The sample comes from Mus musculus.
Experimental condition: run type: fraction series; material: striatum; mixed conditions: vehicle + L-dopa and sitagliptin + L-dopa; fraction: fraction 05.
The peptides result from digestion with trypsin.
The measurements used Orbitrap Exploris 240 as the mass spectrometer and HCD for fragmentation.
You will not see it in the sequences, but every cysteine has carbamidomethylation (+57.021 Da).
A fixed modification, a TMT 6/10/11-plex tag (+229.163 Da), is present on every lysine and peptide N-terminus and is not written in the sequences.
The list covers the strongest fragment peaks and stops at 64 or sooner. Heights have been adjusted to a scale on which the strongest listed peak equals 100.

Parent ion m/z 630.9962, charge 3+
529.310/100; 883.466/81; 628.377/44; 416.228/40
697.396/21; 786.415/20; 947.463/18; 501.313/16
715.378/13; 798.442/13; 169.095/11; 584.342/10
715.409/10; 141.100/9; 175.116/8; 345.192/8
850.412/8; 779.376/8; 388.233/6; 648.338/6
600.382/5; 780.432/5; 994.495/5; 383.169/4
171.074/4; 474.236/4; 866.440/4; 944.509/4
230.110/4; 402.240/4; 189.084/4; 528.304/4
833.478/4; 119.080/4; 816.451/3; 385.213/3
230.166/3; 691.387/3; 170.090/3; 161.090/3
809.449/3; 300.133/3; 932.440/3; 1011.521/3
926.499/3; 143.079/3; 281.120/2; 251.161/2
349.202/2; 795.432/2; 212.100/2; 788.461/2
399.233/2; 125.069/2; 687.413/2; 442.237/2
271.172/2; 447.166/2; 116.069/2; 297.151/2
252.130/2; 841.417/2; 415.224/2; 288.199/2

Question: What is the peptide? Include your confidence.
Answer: DAIVSTQPAMM[+15.9949]VNLR
Probability: 0.95

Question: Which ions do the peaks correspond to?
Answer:
141.100 → internal PA-CO
161.090 → internal ST-CO
169.095 → internal PA
171.074 → internal ST-H2O
175.116 → y1
189.084 → internal ST
212.100 → internal TQ-H2O
230.110 → internal TQ
230.166 → tag ion
271.172 → y2-NH3
288.199 → y2
297.151 → internal QPA
300.133 → internal PAM
345.192 → b1
385.213 → y3-NH3
388.233 → a2
402.240 → y3
416.228 → b2
442.237 → y8-CH4SO++
447.166 → internal PAMM[+15.9949]
474.236 → y8++
529.310 → b3
584.342 → y5-CH4SO
600.382 → a4
628.377 → b4
648.338 → y5
687.413 → a5
697.396 → b5-H2O
715.378 → y6-CH4SO
715.409 → b5
779.376 → y6
786.415 → y7-CH4SO
788.461 → a6
798.442 → b6-H2O
816.451 → b6
850.412 → y7
883.466 → y8-CH4SO
926.499 → b7-H2O
944.509 → b7
947.463 → y8
1011.521 → y9-CH4SO

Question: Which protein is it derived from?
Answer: Phospholipid transfer protein C2CD2L (C2cd2l, Q80X80), residues 244 to 258 (not unique: other genes encoding it, 1).

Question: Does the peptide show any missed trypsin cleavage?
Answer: Missed cleavages: none.

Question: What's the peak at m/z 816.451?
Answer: The peak at m/z 816.451 is assigned to b6, which represents the first 6 residues (DAIVST), charge 1+.